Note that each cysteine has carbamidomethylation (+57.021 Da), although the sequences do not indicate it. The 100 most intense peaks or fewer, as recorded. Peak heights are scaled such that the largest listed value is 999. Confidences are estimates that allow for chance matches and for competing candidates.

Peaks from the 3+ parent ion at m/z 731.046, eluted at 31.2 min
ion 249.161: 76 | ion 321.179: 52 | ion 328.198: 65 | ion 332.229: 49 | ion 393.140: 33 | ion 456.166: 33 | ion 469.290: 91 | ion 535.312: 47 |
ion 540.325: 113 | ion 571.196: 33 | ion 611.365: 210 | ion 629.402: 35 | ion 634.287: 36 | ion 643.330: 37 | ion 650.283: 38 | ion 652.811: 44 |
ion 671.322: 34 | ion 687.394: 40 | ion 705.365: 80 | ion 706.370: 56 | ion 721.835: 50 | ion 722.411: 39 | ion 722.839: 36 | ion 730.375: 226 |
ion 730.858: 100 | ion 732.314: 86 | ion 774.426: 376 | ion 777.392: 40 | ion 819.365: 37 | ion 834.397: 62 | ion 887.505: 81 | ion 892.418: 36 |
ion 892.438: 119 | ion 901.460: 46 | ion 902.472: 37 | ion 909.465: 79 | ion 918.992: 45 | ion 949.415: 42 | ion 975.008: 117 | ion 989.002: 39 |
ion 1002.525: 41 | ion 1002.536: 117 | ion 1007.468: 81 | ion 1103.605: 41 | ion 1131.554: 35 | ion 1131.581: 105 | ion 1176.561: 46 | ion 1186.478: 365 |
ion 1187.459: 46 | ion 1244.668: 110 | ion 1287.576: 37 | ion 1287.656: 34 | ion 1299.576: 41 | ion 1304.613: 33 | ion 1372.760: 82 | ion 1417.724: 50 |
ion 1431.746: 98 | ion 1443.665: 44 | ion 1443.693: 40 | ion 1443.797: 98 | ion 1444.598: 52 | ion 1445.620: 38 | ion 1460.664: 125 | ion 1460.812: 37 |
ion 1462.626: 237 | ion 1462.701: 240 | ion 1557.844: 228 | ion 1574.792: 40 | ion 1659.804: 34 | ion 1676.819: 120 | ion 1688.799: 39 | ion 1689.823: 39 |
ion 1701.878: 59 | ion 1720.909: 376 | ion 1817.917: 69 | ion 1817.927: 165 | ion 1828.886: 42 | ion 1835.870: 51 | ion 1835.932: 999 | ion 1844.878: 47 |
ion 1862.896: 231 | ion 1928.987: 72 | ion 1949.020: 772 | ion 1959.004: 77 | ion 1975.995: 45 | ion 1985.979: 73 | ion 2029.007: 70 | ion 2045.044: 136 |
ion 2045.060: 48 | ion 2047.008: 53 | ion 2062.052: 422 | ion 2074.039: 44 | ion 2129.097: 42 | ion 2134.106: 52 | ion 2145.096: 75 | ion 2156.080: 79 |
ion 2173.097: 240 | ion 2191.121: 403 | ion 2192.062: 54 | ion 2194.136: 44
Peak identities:
* 332.23 = y3
* 393.14 = int. DYN
* 469.29 = y4
* 540.33 = y5
* 611.37 = y6
* 634.29 = b6
* 652.81 = b12^2
* 722.41 = y13^2
* 774.43 = y7
* 819.37 = b8
* 887.51 = y8
* 909.47 = y16-H2O^2
* 975.01 = y17^2
* 1002.54 = y9
* 1131.58 = y10
* 1244.67 = y11
* 1287.58 = b12-NH3
* 1304.61 = b12
* 1372.76 = y12
* 1443.80 = y13
* 1557.84 = y14
* 1720.91 = y15
* 1817.92 = y16-H2O
* 1835.93 = y16
* 1949.02 = y17
* 2134.11 = y19
* 2191.12 = precursor
First choice: GANIDYNAKLEDIYAAHGKK
Estimated confidence: 99%
PTMs: none
Calculated mass: 2190.1069 Da
Source protein: Periplasmic beta-glucosidase (bglX, A0A3M7L6Z4)
Residues: 465-484
Precursor neutral mass: 2190.116 Da

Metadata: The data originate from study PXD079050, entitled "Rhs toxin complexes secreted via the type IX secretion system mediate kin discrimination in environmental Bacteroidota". Sampled organism(s): Chryseobacterium nematophagum. Conditions of this sample: material: culture supernatant (secreted proteins); time: overnight culture; extract: TCA precipitation. Proteins were proteolysed with trypsin. The mass spectrometer used for acquisition was timsTOF HT.